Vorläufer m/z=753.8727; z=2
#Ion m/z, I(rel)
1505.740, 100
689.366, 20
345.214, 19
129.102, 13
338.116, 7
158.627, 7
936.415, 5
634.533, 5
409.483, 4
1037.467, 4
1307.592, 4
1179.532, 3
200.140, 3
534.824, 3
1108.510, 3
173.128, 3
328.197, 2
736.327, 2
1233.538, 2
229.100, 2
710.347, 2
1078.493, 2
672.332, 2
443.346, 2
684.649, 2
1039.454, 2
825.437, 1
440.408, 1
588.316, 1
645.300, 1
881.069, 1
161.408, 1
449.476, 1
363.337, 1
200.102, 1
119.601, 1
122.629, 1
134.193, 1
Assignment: AKQAATMSEVEWR, high
Modified residues: none
Calculated monoisotopic mass: 1505.7297 Da
Mass error: +0.8 ppm
Explained intensity: 11%
Cleavages seen: 5 of 12
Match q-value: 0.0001
Protein match: Signal recognition particle subunit SRP68 (SRP68, Q9UHB9)
Protein positions: 287-299
Species: Homo sapiens
Neutral mass: 1505.731 Da
Peak assignments: 200.140 = b2 | 328.197 = b3 | 645.300 = y11-H2O++ | 936.415 = y7 | 1037.467 = y8 | 1108.510 = y9 | 1179.532 = y10 | 1307.592 = y11

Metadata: Species of origin: Homo sapiens. Sample conditions: strain: HCT116; material: cells; treatment: DSP crosslinking; extract: immunoprecipitation, on-bead tryptic digest. Proteins were subjected to digestion with trypsin. Mass spectrometer used: Q Exactive Plus. Fragments with a clear isotope pattern were recalculated as singly charged ions.